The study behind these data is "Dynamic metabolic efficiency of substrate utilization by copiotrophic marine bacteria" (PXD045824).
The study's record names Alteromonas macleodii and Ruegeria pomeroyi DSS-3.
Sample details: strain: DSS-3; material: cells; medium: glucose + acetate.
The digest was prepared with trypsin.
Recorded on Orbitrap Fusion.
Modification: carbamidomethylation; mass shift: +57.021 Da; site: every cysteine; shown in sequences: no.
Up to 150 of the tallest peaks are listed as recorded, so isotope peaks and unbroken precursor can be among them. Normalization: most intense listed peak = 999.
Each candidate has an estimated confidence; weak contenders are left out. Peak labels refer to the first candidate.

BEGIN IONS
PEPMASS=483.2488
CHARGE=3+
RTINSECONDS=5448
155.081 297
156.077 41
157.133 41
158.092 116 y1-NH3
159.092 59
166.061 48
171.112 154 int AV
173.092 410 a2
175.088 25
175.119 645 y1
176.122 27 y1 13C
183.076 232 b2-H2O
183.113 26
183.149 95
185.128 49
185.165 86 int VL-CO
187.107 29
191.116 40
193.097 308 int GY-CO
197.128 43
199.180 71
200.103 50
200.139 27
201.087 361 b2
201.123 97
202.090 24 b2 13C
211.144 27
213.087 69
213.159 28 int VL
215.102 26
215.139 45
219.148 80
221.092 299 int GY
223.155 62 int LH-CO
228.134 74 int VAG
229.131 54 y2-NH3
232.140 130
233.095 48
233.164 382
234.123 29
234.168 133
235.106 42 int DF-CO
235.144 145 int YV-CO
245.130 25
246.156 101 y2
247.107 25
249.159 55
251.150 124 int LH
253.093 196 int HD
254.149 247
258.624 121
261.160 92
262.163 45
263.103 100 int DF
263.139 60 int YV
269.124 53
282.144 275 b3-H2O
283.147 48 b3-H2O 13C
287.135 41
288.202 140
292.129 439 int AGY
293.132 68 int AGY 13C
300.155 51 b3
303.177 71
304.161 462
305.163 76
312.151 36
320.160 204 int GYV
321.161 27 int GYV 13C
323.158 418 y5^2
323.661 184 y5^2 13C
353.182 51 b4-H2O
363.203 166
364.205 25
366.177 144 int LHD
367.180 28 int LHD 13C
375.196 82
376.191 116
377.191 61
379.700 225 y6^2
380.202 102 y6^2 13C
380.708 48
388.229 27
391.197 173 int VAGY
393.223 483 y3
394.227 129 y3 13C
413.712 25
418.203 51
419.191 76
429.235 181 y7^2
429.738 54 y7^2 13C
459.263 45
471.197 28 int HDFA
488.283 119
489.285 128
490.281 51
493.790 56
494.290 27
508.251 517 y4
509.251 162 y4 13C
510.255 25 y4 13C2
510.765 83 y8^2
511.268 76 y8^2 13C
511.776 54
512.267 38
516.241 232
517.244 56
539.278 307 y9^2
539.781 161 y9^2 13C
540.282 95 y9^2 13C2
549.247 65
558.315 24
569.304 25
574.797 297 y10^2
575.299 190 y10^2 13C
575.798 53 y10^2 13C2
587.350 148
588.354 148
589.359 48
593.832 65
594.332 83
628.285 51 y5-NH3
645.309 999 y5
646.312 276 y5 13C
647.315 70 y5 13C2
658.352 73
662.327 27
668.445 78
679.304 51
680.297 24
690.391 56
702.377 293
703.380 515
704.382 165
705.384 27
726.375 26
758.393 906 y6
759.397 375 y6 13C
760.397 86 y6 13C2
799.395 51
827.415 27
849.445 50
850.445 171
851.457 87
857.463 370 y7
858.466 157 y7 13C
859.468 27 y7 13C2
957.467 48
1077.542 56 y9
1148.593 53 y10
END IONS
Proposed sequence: EAVAGYVLHDFAR (99%)
Modified residues: none
Elemental formula: C66H98N18O19
Precursor error: -0.7 ppm
Cleavages seen: 11 of 12
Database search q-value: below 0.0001
Organism: Ruegeria pomeroyi
Residues the ladder does not order: E1-A2
Probable second peptide in the scan: LFDVLAER, 2+, precursor 481.77. Ions: 261.16 (b2) | 304.16 (y2) | 375.20 (y3) | 488.28 (y4) | 587.35 (y5) | 702.38 (y6) | 849.45 (y7)